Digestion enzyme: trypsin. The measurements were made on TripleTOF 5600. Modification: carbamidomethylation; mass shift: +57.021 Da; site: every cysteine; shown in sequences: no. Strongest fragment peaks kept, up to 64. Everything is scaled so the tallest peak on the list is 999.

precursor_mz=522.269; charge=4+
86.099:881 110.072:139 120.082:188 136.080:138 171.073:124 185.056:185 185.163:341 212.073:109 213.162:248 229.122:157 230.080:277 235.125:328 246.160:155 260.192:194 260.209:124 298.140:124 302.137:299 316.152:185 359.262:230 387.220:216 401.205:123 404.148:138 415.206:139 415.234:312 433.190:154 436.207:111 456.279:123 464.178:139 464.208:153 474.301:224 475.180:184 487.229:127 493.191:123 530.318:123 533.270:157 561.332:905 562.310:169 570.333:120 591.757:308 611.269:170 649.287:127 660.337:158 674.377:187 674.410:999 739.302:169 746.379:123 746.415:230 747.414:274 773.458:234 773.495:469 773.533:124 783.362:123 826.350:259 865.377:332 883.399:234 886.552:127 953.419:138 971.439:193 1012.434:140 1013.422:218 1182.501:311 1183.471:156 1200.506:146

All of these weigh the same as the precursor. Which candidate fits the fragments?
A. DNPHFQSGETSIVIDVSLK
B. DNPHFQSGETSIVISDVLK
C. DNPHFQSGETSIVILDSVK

Best fit: B
Matching b and y ions: 10 for A, 12 for B and 9 for C.

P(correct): 0.99
Ion assignments: 260.192 y2 +LK | 359.262 y3 +V | 474.301 y4 +D | 561.332 y5 +S | 674.410 y6 +I | 773.495 y7 +V | 886.552 y8 +I | 674.377 y13^2+ | 230.080 b2 +DN | 611.269 b5 +PHF | 739.302 b6 +Q | 826.350 b7 +S | 1012.434 b9 +GE | 1200.506 b11 +TS | 456.279 y4-18 | 865.377 b8-18 | 433.190 b8-18^2+ | 1182.501 b11-18 | 1183.471 b11-17 | 591.757 b11-18^2+ | 213.162 IV internal | 298.140 ISD-18 internal | 302.137 SDV internal | 316.152 ISD internal | 86.099 L/I immonium | 110.072 H immonium | 120.082 F immonium